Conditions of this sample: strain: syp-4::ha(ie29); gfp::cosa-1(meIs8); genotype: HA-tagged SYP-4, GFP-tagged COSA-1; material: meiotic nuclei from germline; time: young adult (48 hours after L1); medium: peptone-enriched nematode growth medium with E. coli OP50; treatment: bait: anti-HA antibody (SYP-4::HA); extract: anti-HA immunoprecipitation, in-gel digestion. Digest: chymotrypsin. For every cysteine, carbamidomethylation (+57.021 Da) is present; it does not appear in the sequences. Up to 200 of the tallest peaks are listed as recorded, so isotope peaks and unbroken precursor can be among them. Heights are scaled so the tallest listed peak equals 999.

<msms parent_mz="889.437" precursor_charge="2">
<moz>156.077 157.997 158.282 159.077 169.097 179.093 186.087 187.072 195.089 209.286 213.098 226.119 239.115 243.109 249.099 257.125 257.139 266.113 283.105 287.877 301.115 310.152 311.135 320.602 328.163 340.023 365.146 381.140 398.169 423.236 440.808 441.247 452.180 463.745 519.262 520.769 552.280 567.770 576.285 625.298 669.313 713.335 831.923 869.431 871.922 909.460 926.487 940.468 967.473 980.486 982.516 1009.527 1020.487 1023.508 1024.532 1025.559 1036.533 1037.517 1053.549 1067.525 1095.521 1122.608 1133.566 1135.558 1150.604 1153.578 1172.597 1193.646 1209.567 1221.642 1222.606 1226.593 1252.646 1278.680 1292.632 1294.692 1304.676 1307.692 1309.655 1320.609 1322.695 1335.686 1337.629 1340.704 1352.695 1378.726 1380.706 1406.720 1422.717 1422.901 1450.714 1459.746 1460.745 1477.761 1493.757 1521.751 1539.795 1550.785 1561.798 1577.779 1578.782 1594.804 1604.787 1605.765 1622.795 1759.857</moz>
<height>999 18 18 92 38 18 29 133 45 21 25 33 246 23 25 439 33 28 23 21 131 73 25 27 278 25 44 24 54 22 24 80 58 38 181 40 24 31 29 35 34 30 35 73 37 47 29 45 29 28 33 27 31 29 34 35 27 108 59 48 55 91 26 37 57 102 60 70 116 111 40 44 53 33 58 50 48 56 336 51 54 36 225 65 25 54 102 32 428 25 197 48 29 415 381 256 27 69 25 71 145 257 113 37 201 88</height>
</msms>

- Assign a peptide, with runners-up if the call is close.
  DANPAGVERGQNQIATH
Certainty: 90%

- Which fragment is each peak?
    156.077 y1
  257.125 y2
  328.163 y3
  441.247 y4
  1024.532 y9
  1153.578 y10
  1252.646 y11
  1309.655 y12
  1380.706 y13
  1477.761 y14
  831.923 y16++
  187.072 b2
  301.115 b3
  398.169 b4
  625.298 b7
  967.473 b10
  1095.521 b11
  1209.567 b12
  1337.629 b13
  669.313 b13++
  1450.714 b14
  1521.751 b15
  1622.795 b16
  239.115 y2-H2O
  310.152 y3-H2O
  423.236 y4-H2O
  552.280 y5-NH3
  1135.558 y10-H2O
  1292.632 y12-NH3
  1459.746 y14-H2O
  283.105 b3-H2O
  381.140 b4-NH3
  452.180 b5-NH3
  1320.609 b13-NH3
  1604.787 b16-H2O
  1605.765 b16-NH3
  159.077 a2
  1067.525 a11
  1422.717 a14
  1493.757 a15
  1594.804 a16
  169.097 PA internal
  186.087 AN internal
  226.119 PAG internal
  243.109 QN internal
  1460.745 y14-H2O isotope